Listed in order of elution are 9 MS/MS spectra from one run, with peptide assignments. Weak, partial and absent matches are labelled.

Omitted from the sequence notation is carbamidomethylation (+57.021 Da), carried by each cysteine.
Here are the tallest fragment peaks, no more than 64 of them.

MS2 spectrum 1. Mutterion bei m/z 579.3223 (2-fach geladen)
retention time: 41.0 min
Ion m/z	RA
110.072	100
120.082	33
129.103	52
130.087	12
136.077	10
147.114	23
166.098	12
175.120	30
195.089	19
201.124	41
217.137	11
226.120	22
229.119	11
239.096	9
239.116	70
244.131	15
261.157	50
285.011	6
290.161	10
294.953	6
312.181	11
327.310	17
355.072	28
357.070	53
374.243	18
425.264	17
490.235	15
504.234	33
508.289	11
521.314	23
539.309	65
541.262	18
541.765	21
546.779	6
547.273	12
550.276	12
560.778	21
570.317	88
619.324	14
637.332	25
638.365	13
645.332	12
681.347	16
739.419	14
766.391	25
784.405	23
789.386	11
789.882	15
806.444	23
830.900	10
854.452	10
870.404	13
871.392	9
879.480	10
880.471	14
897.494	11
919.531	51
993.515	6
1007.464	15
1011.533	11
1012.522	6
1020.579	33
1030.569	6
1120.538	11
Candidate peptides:
#1 HTIGVEFLNK, 99%
Theoretical neutral mass: 1156.6241 Da | Backbone bonds with an ion: 8 of 9 | From protein: Ras-related protein Rab-9A (RAB9A, P51151) | Protein positions: 38-47 | Taxon: Homo sapiens
Fragment ions: H immonium at 110.072 | parent-H2O(2+) at 570.317 | b2 at 239.116 | y1-H2O at 129.103 | y8 at 919.531 | y2 at 261.157 | int VE-CO at 201.124 | y9 at 1020.579 | F immonium at 120.082 | b6 at 637.332 | b7-H2O at 766.391 | y4 at 521.314 | y1 at 147.114 | b7 at 784.405 | y7 at 806.444 | y3 at 374.243 | y2-NH3 at 244.131 | b6-H2O at 619.324 | y1-NH3 at 130.087 | int VE at 229.119 | b9 at 1011.533 | b8 at 897.494 | b5 at 508.289 | b8-H2O at 879.480 | b9-H2O at 993.515

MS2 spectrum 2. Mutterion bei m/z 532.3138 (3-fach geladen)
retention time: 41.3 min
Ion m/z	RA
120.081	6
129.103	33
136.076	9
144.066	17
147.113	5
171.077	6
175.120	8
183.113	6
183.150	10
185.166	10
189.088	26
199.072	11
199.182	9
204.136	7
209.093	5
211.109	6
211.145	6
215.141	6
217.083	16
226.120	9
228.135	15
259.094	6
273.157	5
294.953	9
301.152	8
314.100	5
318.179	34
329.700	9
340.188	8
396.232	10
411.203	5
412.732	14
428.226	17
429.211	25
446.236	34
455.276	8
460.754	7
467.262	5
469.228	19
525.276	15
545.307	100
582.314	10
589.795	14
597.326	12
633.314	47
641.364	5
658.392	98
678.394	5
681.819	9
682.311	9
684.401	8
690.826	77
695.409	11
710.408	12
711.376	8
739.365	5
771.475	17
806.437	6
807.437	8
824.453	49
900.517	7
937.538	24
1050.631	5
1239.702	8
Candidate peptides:
#1 LNKPIEEIIVQNGK, 99%
Theoretical neutral mass: 1593.9090 Da | Backbone bonds with an ion: 10 of 13 | From protein: Rab GDP dissociation inhibitor beta (GDI2, P50395) | Protein positions: 251-264 | Taxon: Homo sapiens
Fragment ions: y5 at 545.307 | y6 at 658.392 | b7 at 824.453 | y3 at 318.179 | y4 at 446.236 | y1-H2O at 129.103 | y4-NH3 at 429.211 | b8 at 937.538 | y7 at 771.475 | y4-H2O at 428.226 | b2 at 228.135 | b7(2+) at 412.732 | b6 at 695.409 | int PIEEI at 582.314 | int PI-CO at 183.150 | y6(2+) at 329.700 | b7-NH3 at 807.437 | y11 at 1239.702 | int PIE at 340.188 | y12(2+) at 684.401 | y3-NH3 at 301.152 | y2 at 204.136 | y8 at 900.517 | b2-NH3 at 211.109 | int EE at 259.094 | b7-H2O at 806.437 | int PI at 211.145 | y6-NH3 at 641.364 | y1 at 147.113 | y5(2+) at 273.157 | b9 at 1050.631

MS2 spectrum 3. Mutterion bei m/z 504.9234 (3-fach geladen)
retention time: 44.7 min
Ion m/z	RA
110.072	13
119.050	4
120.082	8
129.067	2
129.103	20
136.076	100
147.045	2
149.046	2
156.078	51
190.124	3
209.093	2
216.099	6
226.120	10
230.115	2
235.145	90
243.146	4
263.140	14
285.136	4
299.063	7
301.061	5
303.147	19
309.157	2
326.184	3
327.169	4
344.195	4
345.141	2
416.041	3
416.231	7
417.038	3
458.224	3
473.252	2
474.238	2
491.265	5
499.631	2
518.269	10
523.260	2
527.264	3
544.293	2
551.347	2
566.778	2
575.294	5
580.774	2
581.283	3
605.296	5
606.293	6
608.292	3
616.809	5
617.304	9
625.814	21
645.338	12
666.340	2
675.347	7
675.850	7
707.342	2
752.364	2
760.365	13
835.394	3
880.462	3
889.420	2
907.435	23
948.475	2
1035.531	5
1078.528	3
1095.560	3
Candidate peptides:
#1 YVTNKFDTQLFH, 99%
Theoretical neutral mass: 1511.7409 Da | Backbone bonds with an ion: 11 of 11 | From protein: Ras-related protein Rab-9A (RAB9A, P51151) | Protein positions: 27-38 | Taxon: Homo sapiens
Fragment ions: Y immonium at 136.076 | a2 at 235.145 | y1 at 156.078 | y7 at 907.435 | y10(2+) at 625.814 | y2 at 303.147 | b2 at 263.140 | H immonium at 110.072 | y6 at 760.365 | y5 at 645.338 | y8(2+) at 518.269 | y10-NH3(2+) at 617.304 | F immonium at 120.082 | y3 at 416.231 | y11(2+) iso1 at 675.850 | y11(2+) at 675.347 | int TN at 216.099 | y8 at 1035.531 | int TNKF at 491.265 | y10-H2O(2+) at 616.809 | y9(2+) at 575.294 | int NK at 243.146 | y2-H2O at 285.136 | int TNK at 344.195 | y4-NH3 at 527.264 | int DTQL at 458.224 | int TNK-H2O at 326.184 | y4 at 544.293 | y11-H2O(2+) at 666.340 | int TQ at 230.115 | y9-NH3(2+) at 566.778 | y7-H2O at 889.420 | int DTQ at 345.141

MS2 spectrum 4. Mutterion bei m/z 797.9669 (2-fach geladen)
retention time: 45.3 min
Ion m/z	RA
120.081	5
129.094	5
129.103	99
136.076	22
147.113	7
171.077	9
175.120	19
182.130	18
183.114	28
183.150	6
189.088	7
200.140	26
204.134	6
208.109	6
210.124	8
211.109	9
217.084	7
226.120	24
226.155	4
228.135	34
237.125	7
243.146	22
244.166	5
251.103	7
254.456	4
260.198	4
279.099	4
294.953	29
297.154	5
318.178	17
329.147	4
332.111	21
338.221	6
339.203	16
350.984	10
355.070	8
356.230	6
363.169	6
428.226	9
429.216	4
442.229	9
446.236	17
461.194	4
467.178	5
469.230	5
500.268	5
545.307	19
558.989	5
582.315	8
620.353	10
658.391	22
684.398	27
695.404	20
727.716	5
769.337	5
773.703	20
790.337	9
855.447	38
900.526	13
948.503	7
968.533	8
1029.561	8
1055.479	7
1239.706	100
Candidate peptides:
#1 LNKPIEEIIVQNGK, 99%
Theoretical neutral mass: 1593.9090 Da | Backbone bonds with an ion: 10 of 13 | From protein: Rab GDP dissociation inhibitor beta (GDI2, P50395) | Protein positions: 251-264 | Taxon: Homo sapiens
Fragment ions: y11 at 1239.706 | y1-H2O at 129.103 | b2 at 228.135 | y12(2+) at 684.398 | a2 at 200.140 | int NK at 243.146 | y6 at 658.391 | b6 at 695.404 | y5 at 545.307 | y4 at 446.236 | y3 at 318.178 | b3-NH3 at 339.203 | y8 at 900.526 | y11(2+) at 620.353 | b2-NH3 at 211.109 | y4-H2O at 428.226 | y9 at 1029.561 | b2-H2O at 210.124 | int PIEEI at 582.315 | y1 at 147.113 | y2 at 204.134 | b3 at 356.230 | b3-H2O at 338.221 | int PIEE at 469.230 | y4-NH3 at 429.216 | int KP at 226.155

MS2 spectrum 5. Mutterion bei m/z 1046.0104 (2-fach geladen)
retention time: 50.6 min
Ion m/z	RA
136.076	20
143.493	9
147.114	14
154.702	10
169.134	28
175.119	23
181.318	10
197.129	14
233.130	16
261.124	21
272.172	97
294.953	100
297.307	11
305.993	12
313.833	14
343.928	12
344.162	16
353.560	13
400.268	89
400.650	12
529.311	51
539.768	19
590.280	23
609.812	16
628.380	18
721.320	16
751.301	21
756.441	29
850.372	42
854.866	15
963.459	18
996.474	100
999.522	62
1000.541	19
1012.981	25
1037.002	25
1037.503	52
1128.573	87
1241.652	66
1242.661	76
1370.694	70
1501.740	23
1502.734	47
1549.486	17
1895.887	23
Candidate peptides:
#1 VPYTEMEIENEQVEKPR, 99%
Theoretical neutral mass: 2089.9990 Da | Backbone bonds with an ion: 13 of 16 | From protein: Rab proteins geranylgeranyltransferase component A 1 (CHM, P24386) | Protein positions: 529-545 | Taxon: Homo sapiens
Fragment ions: y16(2+) at 996.474 | y2 at 272.172 | y3 at 400.268 | y9 at 1128.573 | y10 iso1 at 1242.661 | y11 at 1370.694 | y10 at 1241.652 | y8 at 999.522 | parent-NH3(2+) at 1037.503 | y4 at 529.311 | b7 at 850.372 | y6 at 756.441 | a2 at 169.134 | parent-H2O(2+) at 1037.002 | y12 at 1501.740 | b5 at 590.280 | y1 at 175.119 | int PY at 261.124 | int PYTEME at 751.301 | Y immonium at 136.076 | y5 at 628.380 | b8 at 963.459 | int PY-CO at 233.130 | b6 at 721.320 | b2 at 197.129

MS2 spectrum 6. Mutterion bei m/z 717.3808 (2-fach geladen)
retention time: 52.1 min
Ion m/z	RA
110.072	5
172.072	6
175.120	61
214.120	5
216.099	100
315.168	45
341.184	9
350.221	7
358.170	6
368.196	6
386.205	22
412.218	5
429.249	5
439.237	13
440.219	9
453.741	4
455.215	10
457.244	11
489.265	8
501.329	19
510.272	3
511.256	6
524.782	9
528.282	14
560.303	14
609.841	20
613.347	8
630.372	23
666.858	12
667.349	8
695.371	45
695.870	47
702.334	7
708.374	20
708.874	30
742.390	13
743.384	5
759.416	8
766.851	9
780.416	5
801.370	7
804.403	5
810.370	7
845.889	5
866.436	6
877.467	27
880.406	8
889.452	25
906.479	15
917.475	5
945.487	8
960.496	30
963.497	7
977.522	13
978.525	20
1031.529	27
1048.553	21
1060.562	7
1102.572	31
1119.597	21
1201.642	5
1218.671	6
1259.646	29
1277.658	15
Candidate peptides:
#1 TNVAAAFEEAVRR, 99%
Theoretical neutral mass: 1432.7423 Da | Backbone bonds with an ion: 10 of 12 | From protein: Ras-related protein Rab-9A (RAB9A, P51151) | Protein positions: 159-171 | Taxon: Homo sapiens
Fragment ions: b2 at 216.099 | y1 at 175.120 | b3 at 315.168 | y10-NH3 at 1102.572 | y8-NH3 at 960.496 | parent-NH3(2+) at 708.874 | b12 at 1259.646 | y9-NH3 at 1031.529 | y7-NH3 at 889.452 | y5 at 630.372 | b4 at 386.205 | y9 at 1048.553 | y10 at 1119.597 | parent-H2O(2+) at 708.374 | y11(2+) at 609.841 | y4 at 501.329 | y7 at 906.479 | y10(2+) at 560.303 | b6 at 528.282 | y8 at 977.522 | y6-NH3 at 742.390 | b5-H2O at 439.237 | y12(2+) at 666.858 | b5 at 457.244 | y9(2+) at 524.782 | b5-NH3 at 440.219 | y5-NH3 at 613.347 | y6 at 759.416 | y8(2+) at 489.265 | y11 at 1218.671 | b6-NH3 at 511.256 | b4-H2O at 368.196 | y11-NH3 at 1201.642 | int NV at 214.120 | a5 at 429.249 | y7(2+) at 453.741 | b6-H2O at 510.272

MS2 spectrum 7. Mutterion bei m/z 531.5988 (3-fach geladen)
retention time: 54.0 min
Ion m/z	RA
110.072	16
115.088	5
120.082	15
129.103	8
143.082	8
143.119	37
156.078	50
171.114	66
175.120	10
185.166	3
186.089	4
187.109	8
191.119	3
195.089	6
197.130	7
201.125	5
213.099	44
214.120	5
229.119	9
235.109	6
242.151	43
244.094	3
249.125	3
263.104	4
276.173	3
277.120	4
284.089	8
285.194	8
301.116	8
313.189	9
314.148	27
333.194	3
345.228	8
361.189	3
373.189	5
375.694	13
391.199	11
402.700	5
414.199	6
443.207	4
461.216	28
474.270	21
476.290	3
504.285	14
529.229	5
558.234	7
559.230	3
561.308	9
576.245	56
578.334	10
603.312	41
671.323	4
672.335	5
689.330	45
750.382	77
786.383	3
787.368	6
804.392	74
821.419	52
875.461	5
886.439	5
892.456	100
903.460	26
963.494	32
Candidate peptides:
#1 KDATN[+0.9840]VAAAFEEAVR, 80%
#2 KDATNVAAAFEEAVR picked at isotope +1, 10%
A deamidated peptide is hard to tell from a heavier isotope of the unmodified one.
From protein: Ras-related protein Rab-9A (RAB9A, P51151) | Protein positions: 156-170 | Taxon: Homo sapiens
Fragment ions (best match): y8 at 892.456 | y6 at 750.382 | y7-NH3 at 804.392 | y7 at 821.419 | int VAA at 242.151 | y5 at 603.312 | y9 at 963.494 | y4 at 474.270 | F immonium at 120.082 | y6(2+) at 375.694 | y1 at 175.120 | int VAAA at 313.189 | y3 at 345.228 | int AAA at 214.120 | y7-NH3(2+) at 402.700 | int AAAF at 361.189
Likely interfering peptide: KFDLGQDVIDFTGH/3 at m/z 531.27, with y1 at 156.078 | y2 at 213.099 | b2 at 276.173 | y3 at 314.148 | b3 at 391.199 | y4 at 461.216 | b4 at 504.285 | b5 at 561.308 | y5 at 576.245 | y6 at 689.330 | b8 at 903.460

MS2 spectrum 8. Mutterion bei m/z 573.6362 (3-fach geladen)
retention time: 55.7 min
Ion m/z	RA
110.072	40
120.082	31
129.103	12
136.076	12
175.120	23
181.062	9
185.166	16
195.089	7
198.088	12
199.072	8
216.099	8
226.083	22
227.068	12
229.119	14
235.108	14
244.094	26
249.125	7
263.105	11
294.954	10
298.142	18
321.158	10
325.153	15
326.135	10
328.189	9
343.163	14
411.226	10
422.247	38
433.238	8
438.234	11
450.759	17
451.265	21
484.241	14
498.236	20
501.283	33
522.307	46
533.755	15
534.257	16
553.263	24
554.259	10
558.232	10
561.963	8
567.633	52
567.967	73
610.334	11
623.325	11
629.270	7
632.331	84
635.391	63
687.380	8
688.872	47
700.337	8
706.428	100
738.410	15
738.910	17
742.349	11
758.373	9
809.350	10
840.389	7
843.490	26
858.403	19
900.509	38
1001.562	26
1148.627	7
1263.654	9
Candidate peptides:
#1 QDVIDFTGHALALYR, 99%
Theoretical neutral mass: 1717.8788 Da | Backbone bonds with an ion: 12 of 14
Fragment ions: y6 at 706.428 | y11(2+) at 632.331 | parent-NH3(3+) at 567.967 | y5 at 635.391 | parent-H2O(3+) at 567.633 | y12(2+) at 688.872 | y4 at 522.307 | H immonium at 110.072 | y8 at 900.509 | y7(2+) at 422.247 | y9(2+) at 501.283 | F immonium at 120.082 | y7 at 843.490 | y9 at 1001.562 | b2 at 244.094 | b5-H2O at 553.263 | y1 at 175.120 | b2-H2O at 226.083 | y3 at 451.265 | b9-H2O(2+) at 498.236 | b8-H2O at 858.403 | y13(2+) iso1 at 738.910 | y8(2+) at 450.759 | b10-H2O(2+) iso1 at 534.257 | b3-H2O at 325.153 | b10-H2O(2+) at 533.755 | y13(2+) at 738.410 | b3 at 343.163 | int DF-CO at 235.108 | int ID at 229.119 | Y immonium at 136.076 | b2-NH3 at 227.068 | b4-H2O at 438.234 | y11-H2O(2+) at 623.325 | int DF at 263.105 | b3-NH3 at 326.135 | y2-NH3 at 321.158 | y11 at 1263.654 | int DVI at 328.189 | b6-H2O at 700.337 | a2 at 216.099 | int FT at 249.125 | y10 at 1148.627 | int GH at 195.089

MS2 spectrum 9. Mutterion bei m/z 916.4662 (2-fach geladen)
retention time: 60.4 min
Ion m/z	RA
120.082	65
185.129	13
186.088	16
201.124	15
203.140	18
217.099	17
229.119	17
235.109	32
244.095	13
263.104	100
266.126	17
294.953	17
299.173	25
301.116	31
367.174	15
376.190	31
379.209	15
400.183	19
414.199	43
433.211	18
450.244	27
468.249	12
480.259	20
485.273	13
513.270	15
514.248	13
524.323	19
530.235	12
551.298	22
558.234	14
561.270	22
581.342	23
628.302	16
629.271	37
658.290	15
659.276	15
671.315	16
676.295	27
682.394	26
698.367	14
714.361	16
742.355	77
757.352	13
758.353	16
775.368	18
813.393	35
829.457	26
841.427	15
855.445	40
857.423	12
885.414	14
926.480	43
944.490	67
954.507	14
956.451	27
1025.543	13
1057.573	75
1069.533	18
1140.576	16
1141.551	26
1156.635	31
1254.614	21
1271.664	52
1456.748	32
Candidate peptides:
#1 FDLGQDVIDFTGHALAL, 99%
Theoretical neutral mass: 1830.9152 Da | Backbone bonds with an ion: 12 of 16
Fragment ions: b2 at 263.104 | y10 at 1057.573 | y9 at 944.490 | F immonium at 120.082 | y12 at 1271.664 | int DLGQ at 414.199 | y9-H2O at 926.480 | a2 at 235.109 | y14 at 1456.748 | b3 at 376.190 | int GQD at 301.116 | y11 at 1156.635 | b6 at 676.295 | y8 at 829.457 | y7 at 682.394 | int LGQ at 299.173 | y6 at 581.342 | b5 at 561.270 | y5 at 524.323 | int GQDV at 400.183 | b4 at 433.211 | y2 at 203.140 | b7 at 775.368 | int DL at 229.119 | int GHA at 266.126 | int GQ at 186.088 | b6-H2O at 658.290 | int DL-CO at 201.124 | int TGHA at 367.174 | b6-NH3 at 659.276 | int GHAL at 379.209 | y2-H2O at 185.129 | int QD at 244.095 | b7-H2O at 757.352

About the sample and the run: Sample organism: Homo sapiens. Fragmentation technique: HCD.